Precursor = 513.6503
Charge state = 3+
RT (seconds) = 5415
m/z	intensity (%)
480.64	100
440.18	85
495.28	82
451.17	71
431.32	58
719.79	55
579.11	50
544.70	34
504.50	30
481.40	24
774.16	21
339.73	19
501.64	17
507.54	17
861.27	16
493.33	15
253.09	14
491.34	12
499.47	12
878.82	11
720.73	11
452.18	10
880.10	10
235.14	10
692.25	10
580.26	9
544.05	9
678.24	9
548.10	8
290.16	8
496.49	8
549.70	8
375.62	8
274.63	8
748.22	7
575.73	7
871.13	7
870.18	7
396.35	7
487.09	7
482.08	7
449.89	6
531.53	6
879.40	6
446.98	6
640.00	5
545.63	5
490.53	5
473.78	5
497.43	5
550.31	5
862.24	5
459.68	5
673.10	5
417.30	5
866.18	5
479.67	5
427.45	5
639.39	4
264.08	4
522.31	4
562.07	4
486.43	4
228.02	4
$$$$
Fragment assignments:
290.16,y2^2
339.73,y3^2
431.32,b6^2
451.17,y1
452.18,y1+i
480.64,b7^2
507.54,prec-H2O^3
544.70,b8^2
548.10,b3
579.11,y2
580.26,y2+i
678.24,y3
748.22,b5
861.27,b6
862.24,b6+i
Top candidate: [TMTpro]-GADTVLVQK[TMTpro]
Probability correct: 60%
Precursor neutral mass: 1537.929 Da

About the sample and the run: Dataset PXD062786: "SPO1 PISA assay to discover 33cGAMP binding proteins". The biological source of the sample is Bacillus phage SPO1. Infected lysate plus ligand (200 µM) heated 48–58 °C; soluble fraction reduced, alkylated, precipitated, trypsin/LysC digested, TMTpro 16-plex labelled, pooled, high-pH fractionated (6); Orbitrap Eclipse with FAIMS, 180-min nanoLC, SPS-MS3 quantification. Sample conditions: material: phage-infected cell lysate; extract: soluble protein after heat treatment (PISA); multiplexed conditions: buffer control, 3′3′-cGAMP 200 µM, 3′3′-cGG 200 µM; heat gradient 48–58 °C. The protease used was trypsin. Measured on Orbitrap Eclipse (CID). Fragment masses are of low resolution, good to about 0.5 m/z.